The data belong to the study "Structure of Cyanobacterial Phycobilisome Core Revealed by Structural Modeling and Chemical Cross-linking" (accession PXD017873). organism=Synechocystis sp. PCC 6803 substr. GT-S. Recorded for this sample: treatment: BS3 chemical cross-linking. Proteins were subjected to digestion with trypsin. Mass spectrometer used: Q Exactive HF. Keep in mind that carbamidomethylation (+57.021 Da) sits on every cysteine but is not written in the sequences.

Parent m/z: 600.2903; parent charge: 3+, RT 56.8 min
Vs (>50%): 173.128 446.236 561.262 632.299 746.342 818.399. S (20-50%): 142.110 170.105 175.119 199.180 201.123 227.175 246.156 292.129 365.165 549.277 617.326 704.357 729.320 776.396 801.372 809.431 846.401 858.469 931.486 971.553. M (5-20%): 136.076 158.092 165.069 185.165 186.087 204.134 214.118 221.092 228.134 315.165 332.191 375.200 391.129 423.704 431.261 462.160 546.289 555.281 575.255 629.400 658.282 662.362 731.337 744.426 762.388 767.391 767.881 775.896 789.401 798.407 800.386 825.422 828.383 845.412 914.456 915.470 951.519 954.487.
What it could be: unassigned
Precursor neutral mass: 1797.849 Da